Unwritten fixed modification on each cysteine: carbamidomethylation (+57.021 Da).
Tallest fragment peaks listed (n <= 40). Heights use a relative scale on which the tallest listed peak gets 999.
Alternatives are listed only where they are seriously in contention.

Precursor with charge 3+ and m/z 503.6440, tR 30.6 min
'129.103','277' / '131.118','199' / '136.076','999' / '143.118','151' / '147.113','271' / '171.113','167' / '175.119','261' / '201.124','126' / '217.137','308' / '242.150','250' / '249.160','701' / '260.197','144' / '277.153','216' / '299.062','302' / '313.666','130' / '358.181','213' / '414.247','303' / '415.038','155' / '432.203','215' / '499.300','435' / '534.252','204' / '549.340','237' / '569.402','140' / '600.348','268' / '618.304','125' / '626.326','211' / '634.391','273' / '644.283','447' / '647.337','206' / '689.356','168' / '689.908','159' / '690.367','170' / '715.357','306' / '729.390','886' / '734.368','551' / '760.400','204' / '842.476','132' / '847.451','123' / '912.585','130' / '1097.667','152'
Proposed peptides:
- LQAVGQTNKPVLLK (0.90)
Mods: none
Elemental formula: C68H121N19O19
Precursor error: +1.0 ppm
Bond coverage: 6 of 13
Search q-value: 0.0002
Cleavage: one end was not made by the enzyme
Order not fixed by the main ion series: L1-Q2, A3-V4, G5-Q6, T7-K9, P10-L12
Ion assignments:
| m/z | ion |
|---|---|
| 129.10 | y1-H2O |
| 147.11 | y1 |
| 242.15 | b2 |
| 260.20 | y2 |
| 549.34 | y10++ |
| 569.40 | y5 |
| 634.39 | y12++ |
| 689.91 | y13-NH3++ |
| 912.59 | y8 |
| 1097.67 | y10 |

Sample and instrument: The sample derives from Moorella thermoacetica ATCC 39073. Conditions of this sample: strain: ATCC 39073. The proteins were cleaved with trypsin. Mass spectrometer Orbitrap Fusion Lumos, fragmentation HCD.